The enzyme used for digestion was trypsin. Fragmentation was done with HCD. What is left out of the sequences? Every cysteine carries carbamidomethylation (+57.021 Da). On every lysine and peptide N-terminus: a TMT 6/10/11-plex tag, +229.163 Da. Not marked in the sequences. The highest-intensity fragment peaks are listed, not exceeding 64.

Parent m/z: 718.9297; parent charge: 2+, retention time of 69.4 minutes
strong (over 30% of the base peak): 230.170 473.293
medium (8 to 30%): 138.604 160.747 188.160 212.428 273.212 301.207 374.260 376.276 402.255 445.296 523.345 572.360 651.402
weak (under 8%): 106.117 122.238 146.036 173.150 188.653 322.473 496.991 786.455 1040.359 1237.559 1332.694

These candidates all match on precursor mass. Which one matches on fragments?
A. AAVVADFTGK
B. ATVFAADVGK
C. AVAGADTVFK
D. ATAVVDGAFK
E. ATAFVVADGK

Result: D, ATAVVDGAFK.

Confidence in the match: very high
Peak assignments:
m/z 376.276: y1
m/z 523.345: y2
m/z 651.402: y4
m/z 301.207: b1
m/z 402.255: b2
m/z 473.293: b3
m/z 572.360: b4
m/z 786.455: b6
m/z 273.212: a1
m/z 374.260: a2
m/z 445.296: a3
m/z 230.170: whole tag